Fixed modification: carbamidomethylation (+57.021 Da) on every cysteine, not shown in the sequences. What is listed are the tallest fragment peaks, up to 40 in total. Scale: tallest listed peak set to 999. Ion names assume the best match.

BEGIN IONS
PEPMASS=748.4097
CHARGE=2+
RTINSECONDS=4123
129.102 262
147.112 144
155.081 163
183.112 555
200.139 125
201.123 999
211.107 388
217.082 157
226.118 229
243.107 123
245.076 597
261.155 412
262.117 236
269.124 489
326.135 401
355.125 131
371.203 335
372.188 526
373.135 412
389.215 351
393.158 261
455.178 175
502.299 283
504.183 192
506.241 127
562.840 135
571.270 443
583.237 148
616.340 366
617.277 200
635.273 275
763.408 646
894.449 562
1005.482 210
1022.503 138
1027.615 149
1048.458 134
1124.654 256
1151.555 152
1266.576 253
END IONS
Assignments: y1 +K = 147.112; y2 +N = 261.155; y3 +Q = 389.215; y4 +L = 502.299; y5 +N = 616.340; y1-H2O = 129.102; y3-H2O = 371.203; y3-NH3 = 372.188
Putative peptide: SVPPAVLESNLQNK (favoured)

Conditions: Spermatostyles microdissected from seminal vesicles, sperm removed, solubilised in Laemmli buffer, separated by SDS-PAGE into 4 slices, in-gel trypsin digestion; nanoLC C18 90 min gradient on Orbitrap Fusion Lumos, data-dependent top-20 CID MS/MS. Enzyme used for proteolysis: trypsin. Instrument | Orbitrap Fusion Lumos.